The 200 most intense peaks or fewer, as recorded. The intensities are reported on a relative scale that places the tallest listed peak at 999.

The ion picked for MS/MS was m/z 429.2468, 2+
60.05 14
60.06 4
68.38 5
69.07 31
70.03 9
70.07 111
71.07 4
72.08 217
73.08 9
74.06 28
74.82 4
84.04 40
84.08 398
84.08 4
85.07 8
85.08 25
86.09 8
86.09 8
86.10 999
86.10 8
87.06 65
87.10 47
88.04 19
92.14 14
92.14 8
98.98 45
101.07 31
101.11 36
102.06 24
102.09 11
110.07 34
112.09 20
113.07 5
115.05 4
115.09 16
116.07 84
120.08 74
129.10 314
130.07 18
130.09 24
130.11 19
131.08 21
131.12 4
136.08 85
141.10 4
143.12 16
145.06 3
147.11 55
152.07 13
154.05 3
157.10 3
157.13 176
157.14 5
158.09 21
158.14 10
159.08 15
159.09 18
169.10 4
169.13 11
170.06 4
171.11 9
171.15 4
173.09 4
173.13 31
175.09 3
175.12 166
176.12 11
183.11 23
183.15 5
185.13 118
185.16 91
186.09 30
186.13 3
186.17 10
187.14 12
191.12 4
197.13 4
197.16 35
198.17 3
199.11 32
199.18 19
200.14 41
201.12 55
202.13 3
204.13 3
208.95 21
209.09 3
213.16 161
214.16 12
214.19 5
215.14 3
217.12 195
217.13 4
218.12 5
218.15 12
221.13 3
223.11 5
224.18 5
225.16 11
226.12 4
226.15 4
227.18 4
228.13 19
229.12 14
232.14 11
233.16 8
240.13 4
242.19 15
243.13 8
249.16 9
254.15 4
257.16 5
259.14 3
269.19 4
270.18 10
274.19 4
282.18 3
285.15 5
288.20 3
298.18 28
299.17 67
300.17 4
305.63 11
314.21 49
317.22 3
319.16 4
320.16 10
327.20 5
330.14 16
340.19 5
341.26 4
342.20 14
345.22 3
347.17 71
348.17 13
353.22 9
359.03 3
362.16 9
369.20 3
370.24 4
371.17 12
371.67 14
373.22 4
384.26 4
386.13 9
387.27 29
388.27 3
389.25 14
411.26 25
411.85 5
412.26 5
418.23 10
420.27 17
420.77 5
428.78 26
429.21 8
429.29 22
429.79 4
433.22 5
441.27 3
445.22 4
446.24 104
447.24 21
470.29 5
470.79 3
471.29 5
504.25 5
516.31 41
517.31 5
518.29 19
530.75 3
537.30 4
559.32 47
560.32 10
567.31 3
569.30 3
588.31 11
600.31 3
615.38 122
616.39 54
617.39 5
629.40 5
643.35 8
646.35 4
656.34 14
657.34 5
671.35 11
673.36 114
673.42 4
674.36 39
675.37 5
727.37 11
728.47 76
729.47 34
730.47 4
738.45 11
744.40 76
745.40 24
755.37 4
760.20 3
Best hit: IANLVGDR, probability 99%
Modifications: none
Elemental formula: C36H64N12O12
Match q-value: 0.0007
Source protein: Lipopolysaccharide biosynthesis protein (Cthe_2347, A3DHX0)
Residues: 148-155
Protein's organism: Acetivibrio thermocellus
Observed mass: 856.479 Da
Residues whose order the peaks leave open: G6-D7
Peak assignments:
86.10  imm. L/I
129.10  internal VG-CO
72.08  imm. V
157.13  a(2)
175.12  y(1)
213.16  internal LV
185.13  b(2)
673.36  y(6)
446.24  y(4)
185.16  internal LV-CO
744.40  y(7)
347.17  y(3)
299.17  b(3)
87.06  imm. N
559.32  y(5)
87.10  imm. L/I M+1
200.14  internal NL-CO
674.36  y(6) M+1
186.09  internal AN
745.40  y(7) M+1
447.24  y(4) M+1
158.09  y(1)-NH3
112.09  imm. R-NH3
88.04  imm. D
130.11  internal VG-CO M+1
228.13  internal NL
330.14  y(3)-NH3
656.34  y(6)-NH3
348.17  y(3) M+1
214.16  internal LV M+1
176.12  y(1) M+1
727.37  y(7)-NH3
560.32  y(5) M+1
186.17  internal LV-CO M+1
158.14  a(2) M+1
270.18  internal LVG
73.08  imm. V M+1
412.26  b(4)
327.20  internal NLV
675.37  y(6) M+2
657.34  y(6)-NH3 M+1
300.17  b(3) M+1
384.26  a(4)
186.13  b(2) M+1
157.10  internal VG

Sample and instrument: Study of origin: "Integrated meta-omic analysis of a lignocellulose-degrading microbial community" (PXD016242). Sample conditions: organism: SEM1b microbial consortium (Ruminiclostridium thermocellum, Coprothermobacter proteolyticus, Methanothermobacter thermautotrophicus and others); material: cells from culture; medium: spruce cellulose medium; time: 23 h. Proteins were cut into peptides with trypsin. Fragmentation by HCD; spectra measured on Q Exactive.